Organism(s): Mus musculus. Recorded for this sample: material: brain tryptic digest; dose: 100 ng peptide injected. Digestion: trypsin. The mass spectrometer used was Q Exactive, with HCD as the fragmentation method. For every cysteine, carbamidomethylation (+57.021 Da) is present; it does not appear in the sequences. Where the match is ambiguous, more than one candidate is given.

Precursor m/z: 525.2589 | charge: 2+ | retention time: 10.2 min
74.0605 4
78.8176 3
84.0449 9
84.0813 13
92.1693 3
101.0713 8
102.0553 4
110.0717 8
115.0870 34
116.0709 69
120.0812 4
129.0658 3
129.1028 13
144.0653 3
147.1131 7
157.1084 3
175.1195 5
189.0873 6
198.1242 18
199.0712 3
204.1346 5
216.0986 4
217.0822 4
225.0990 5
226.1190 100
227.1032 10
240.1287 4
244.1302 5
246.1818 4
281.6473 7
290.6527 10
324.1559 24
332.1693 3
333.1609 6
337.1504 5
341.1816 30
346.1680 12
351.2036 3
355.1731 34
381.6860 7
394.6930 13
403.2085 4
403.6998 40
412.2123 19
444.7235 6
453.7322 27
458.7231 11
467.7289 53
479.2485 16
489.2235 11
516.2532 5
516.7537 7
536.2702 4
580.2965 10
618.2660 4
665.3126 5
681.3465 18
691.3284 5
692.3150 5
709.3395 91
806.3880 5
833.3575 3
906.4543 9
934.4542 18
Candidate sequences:
1. RQGHTEPQP, probability 99%
Modifications: none | Monoisotopic mass: 1048.5050 Da | Matched intensity: 71% | Cleavages seen: 5 of 8 | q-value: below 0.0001 | Species: Mus musculus | Order not fixed by the main ion series: R1-H4
Peak labels:
y1	116.0709
y2	244.1302
y3	341.1816
b4	479.2485
b4++	240.1287
b5	580.2965
b5++	290.6527
b6	709.3395
b6++	355.1731
b7	806.3880
b7++	403.6998
b8	934.4542
b8++	467.7289
y2-H2O	226.1190
y2-NH3	227.1032
y3-NH3	324.1559
b5-H2O++	281.6473
b6-H2O	691.3284
b6-NH3	692.3150
b6-H2O++	346.1680
b7-H2O++	394.6930
b8-H2O++	458.7231
a6	681.3465
a8	906.4543
p-H2O++	516.2532
immonium T	74.0605
immonium E-H2O	84.0449
immonium Q	101.0713
immonium E	102.0553
immonium H	110.0717